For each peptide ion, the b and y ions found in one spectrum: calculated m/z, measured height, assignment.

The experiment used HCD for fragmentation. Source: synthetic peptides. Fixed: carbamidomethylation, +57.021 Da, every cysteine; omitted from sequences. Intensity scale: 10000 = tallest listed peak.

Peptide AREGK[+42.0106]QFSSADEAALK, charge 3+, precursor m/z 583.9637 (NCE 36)
147.11 1600 (y1), 228.15 1100 (b2), 260.20 1899 (y2), 292.66 3201 (b5++), 331.23 2300 (y3), 356.69 1500 (b6++), 357.19 800 (b3), 402.27 2200 (y4), 414.21 1300 (b4), 430.22 1000 (b7++),
473.74 400 (b8++), 531.31 2100 (y5), 584.32 9399 (b5), 646.34 3101 (y6), 712.37 10000 (b6), 717.38 3201 (y7), 804.41 5698 (y8), 859.44 1300 (b7), 891.44 5098 (y9), 946.47 300 (b8),
1038.51 1600 (y10)

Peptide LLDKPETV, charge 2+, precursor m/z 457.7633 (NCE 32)
118.09 2087 (y1), 219.13 1758 (y2), 227.18 1868 (b2), 342.20 330 (b3), 348.18 220 (y3), 445.23 10000 (y4), 470.30 110 (b4), 573.32 1538 (y5), 688.35 6261 (y6), 696.39 549 (b6),
797.44 549 (b7), 801.44 2967 (y7)

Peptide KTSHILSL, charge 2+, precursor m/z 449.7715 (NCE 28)
132.10 2600 (y1), 219.13 10000 (y2), 227.62 300 (b4++), 230.15 100 (b2), 284.17 1801 (b5++), 332.22 800 (y3), 340.71 2900 (b6++), 384.22 3101 (b7++), 445.30 200 (y4), 454.24 5200 (b4),
567.32 6602 (b5), 582.36 400 (y5), 669.39 400 (y6), 680.41 5000 (b6), 767.44 1500 (b7), 770.44 1000 (y7)

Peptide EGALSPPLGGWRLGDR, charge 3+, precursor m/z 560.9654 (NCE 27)
175.12 300 (y1), 187.07 300 (b2), 258.11 900 (b3), 371.19 200 (b4), 458.22 200 (b5), 458.74 100 (y8++), 563.81 1100 (y10++), 611.32 200 (b12++), 612.34 10000 (y11++), 655.85 6899 (y12++),
712.39 1700 (y13++), 747.91 500 (y14++), 776.42 100 (y15++)

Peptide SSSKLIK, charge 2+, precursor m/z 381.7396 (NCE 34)
147.11 10000 (y1), 175.07 3601 (b2), 260.20 4099 (y2), 294.71 1300 (y5++), 338.22 3601 (y6++), 373.28 3601 (y3), 390.20 1600 (b4), 501.38 1700 (y4), 503.28 4500 (b5), 588.41 6001 (y5),
616.37 700 (b6), 675.44 3201 (y6)

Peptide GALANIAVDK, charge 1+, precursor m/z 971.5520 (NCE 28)
147.11 500 (y1), 242.15 2000 (b3), 262.14 1400 (y2), 313.19 2100 (b4), 361.21 2300 (y3), 427.23 4199 (b5), 432.25 10000 (y4), 540.31 5400 (b6), 545.33 3799 (y5), 611.35 4199 (b7),
659.37 3501 (y6), 710.42 3501 (b8), 730.41 2100 (y7), 825.45 1100 (b9), 843.49 1200 (y8)

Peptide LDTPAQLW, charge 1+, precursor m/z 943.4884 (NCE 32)
205.10 5527 (y1), 229.12 4736 (b2), 318.18 4211 (y2), 330.17 5527 (b3), 498.26 6841 (b5), 614.33 10000 (y5), 626.31 8945 (b6)

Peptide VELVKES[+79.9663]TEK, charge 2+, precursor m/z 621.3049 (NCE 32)
147.11 2100 (y1), 229.12 10000 (b2), 276.16 300 (y2), 342.20 4700 (b3), 377.20 700 (y3), 401.17 300 (y6++), 441.27 600 (b4), 450.71 400 (y7++), 507.25 1700 (y8++), 544.20 500 (y4),
571.77 1300 (y9++), 673.24 300 (y5), 698.41 200 (b6), 801.34 2300 (y6), 900.41 1899 (y7), 1013.49 1899 (y8), 1142.53 300 (y9)

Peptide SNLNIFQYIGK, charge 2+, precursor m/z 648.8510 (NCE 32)
147.11 500 (y1), 202.08 10000 (b2), 204.13 4199 (y2), 315.17 1600 (b3), 317.22 2000 (y3), 429.21 1300 (b4), 480.28 2500 (y4), 542.29 900 (b5), 548.31 200 (y9++), 608.34 1801 (y5),
689.36 200 (b6), 755.41 7002 (y6), 868.49 2600 (y7), 982.54 3999 (y8), 1095.62 1400 (y9)

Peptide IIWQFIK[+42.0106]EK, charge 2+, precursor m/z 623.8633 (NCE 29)
147.11 400 (y1), 227.18 2700 (b2), 276.16 500 (y2), 413.25 600 (b3), 446.26 2400 (y3), 510.78 2300 (y7++), 541.31 300 (b4), 559.34 1700 (y4), 688.38 500 (b5), 706.41 6099 (y5),
834.47 3501 (y6), 1020.55 10000 (y7), 1133.64 800 (y8)

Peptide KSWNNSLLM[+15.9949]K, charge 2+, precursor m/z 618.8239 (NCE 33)
147.11 5000 (y1), 216.13 2251 (b2), 294.15 10000 (y2), 359.17 1250 (b6++), 402.21 1250 (b3), 407.23 4252 (y3), 415.71 250 (b7++), 516.26 500 (b4), 520.32 1250 (y4), 607.35 1500 (y5),
630.30 750 (b5), 717.33 2251 (b6), 721.39 1751 (y6), 830.42 5000 (b7), 835.43 2251 (y7), 943.50 3752 (b8), 1021.51 1751 (y8), 1090.54 750 (b9), 1108.55 3001 (y9)

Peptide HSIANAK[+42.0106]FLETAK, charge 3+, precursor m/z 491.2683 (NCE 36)
147.11 4199 (y1), 218.15 2400 (y2), 225.10 5898 (b2), 319.20 4900 (y3), 338.18 2700 (b3), 409.22 2400 (b4), 448.24 5400 (y4), 523.26 3899 (b5), 561.32 6001 (y5), 594.30 7900 (b6),
708.39 10000 (y6), 764.40 1100 (b7), 878.50 1200 (y7)

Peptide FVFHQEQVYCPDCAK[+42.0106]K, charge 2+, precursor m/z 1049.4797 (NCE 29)
147.11 1200 (y1), 247.14 1200 (b2), 317.22 4700 (y2), 388.26 1100 (y3), 531.27 3201 (b4), 542.23 400 (y8++), 548.29 5801 (y4), 659.33 3899 (b5), 663.31 500 (y5), 760.37 10000 (y6),
788.37 3501 (b6), 852.88 5298 (y13++), 916.43 3401 (b7), 920.40 5801 (y7), 926.41 3899 (y14++), 1015.50 4700 (b8), 1083.46 6699 (y8), 1178.56 3601 (b9), 1182.53 2200 (y9), 1310.59 2500 (y10),
1338.59 2600 (b10), 1439.63 3401 (y11), 1550.67 2300 (b12), 1567.69 2300 (y12)